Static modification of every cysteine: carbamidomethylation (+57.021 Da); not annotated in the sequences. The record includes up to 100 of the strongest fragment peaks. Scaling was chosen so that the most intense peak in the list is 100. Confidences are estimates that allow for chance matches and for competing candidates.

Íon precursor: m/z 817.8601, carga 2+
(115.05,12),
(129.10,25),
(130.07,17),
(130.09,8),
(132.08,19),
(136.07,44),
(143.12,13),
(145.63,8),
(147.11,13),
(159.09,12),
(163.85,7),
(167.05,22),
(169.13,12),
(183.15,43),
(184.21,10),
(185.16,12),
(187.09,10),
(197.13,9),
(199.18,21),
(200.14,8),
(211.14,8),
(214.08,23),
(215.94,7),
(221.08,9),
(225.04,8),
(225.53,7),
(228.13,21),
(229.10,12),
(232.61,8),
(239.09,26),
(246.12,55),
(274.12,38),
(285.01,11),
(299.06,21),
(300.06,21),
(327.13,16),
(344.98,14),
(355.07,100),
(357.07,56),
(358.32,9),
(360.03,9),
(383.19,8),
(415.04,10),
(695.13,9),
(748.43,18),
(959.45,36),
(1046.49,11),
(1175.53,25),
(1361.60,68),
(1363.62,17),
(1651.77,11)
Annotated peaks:
| m/z | ion |
|---|---|
| 129.10 | y1-H2O |
| 130.09 | y1-NH3 |
| 136.07 | imm. Y |
| 147.11 | y1 |
| 159.09 | imm. W |
| 246.12 | a2 |
| 274.12 | b2 |
| 959.45 | y8 |
| 1046.49 | y9 |
| 1175.53 | y10 |
| 1361.60 | y12 |
Top hit: SWGEESYGYGWSVK
P(correct): 90%
Modified residues: none
Molecular formula: C76H99N17O24
Precursor mass error: +0.5 ppm
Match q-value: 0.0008

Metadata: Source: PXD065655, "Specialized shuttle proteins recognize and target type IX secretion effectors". The biological material was derived from Flavobacterium johnsoniae. The protease here was trypsin. Instrument = Q Exactive Plus. Note that fragments of known charge are reported as if singly charged.